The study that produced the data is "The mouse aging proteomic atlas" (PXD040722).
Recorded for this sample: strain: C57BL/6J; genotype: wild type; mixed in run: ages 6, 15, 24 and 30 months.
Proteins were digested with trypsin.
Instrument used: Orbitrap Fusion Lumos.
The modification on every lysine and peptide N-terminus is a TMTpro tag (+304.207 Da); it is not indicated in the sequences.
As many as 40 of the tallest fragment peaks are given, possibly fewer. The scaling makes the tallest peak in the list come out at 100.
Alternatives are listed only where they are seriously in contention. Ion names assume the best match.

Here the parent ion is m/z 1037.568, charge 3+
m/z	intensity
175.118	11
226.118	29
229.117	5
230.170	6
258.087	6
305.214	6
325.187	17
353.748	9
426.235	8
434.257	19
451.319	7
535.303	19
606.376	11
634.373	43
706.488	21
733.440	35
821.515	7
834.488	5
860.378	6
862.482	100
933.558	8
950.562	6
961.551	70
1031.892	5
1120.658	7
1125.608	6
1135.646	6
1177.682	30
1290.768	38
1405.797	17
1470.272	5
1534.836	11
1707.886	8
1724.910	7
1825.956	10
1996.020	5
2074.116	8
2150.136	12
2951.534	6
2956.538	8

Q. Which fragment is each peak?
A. 862.482 = b5; 961.551 = b6; 634.373 = b3; 1290.768 = y9; 733.440 = b4; 1177.682 = y8; 226.118 = int(PQ); 706.488 = y3; 535.303 = b2; 434.257 = b1; 1405.797 = y10; 325.187 = int(VPQ); 2150.136 = y16; 1534.836 = y11; 606.376 = a3; 175.118 = y1; 1825.956 = y13; 353.748 = y3++; 426.235 = int(PQVT); 1707.886 = y12-NH3; 933.558 = a6; 1724.910 = y12; 1120.658 = y7; 821.515 = y4; 950.562 = y5; 305.214 = intact tag; 834.488 = a5; 229.117 = int(VE); 1031.892 = precursor-NH3+++

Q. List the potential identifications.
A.
* ETVVEVPQVTW[+3.9949]EDIGGLEDVKR | probable

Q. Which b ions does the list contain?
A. b1, b2, b3, b4, b5 and b6.

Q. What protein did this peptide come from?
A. Transitional endoplasmic reticulum ATPase (Vcp, Q01853), residues 466 to 487.

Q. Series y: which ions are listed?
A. y1, y3, y4, y5, y7, y8, y9, y10, y11, y12, y13 and y16.

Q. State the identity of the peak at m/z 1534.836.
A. Ion: y11. m/z: 1534.836. Corresponds to the last 11 residues (EDIGGLEDVKR), charge 1+.